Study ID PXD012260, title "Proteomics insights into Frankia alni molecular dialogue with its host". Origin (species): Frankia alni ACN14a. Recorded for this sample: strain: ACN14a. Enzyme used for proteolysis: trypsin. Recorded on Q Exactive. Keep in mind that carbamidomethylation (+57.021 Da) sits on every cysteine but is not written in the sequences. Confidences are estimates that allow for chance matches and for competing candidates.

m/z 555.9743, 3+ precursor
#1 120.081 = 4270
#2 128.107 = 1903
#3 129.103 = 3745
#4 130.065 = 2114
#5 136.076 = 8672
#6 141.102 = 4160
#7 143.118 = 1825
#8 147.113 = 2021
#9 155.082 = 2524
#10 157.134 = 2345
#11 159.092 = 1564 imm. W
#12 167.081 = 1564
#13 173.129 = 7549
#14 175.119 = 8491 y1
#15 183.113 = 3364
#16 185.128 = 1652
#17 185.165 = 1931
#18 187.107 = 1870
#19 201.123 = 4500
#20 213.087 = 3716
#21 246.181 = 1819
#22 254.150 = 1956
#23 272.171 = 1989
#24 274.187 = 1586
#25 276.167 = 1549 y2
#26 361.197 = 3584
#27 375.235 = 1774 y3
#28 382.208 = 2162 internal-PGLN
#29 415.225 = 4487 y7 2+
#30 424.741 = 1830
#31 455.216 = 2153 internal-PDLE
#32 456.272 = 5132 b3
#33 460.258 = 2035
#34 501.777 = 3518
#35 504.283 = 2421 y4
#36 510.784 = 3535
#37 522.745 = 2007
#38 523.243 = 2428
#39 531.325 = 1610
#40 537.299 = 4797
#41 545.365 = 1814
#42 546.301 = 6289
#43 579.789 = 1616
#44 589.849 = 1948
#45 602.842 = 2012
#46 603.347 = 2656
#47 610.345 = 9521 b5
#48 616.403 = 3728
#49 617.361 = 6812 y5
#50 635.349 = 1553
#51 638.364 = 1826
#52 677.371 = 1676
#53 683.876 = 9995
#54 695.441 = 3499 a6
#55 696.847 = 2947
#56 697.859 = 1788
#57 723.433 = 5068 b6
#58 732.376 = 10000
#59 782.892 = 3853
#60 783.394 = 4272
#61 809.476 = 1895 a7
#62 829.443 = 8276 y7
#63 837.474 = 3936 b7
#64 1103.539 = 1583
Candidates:
  RLWPGLNPDLEVTR	0.99
Modified residues: none; Formula: C75H120N22O21; Calculated mass: 1664.8998 Da; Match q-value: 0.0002; Protein match: Maltokinase (FRAAL5901, Q0RDE3); Position in protein: 152-165; Species: Frankia alni; Precursor neutral mass: 1664.901 Da; Order not fixed by the main ion series: R1-W3, P4-G5, P8-D9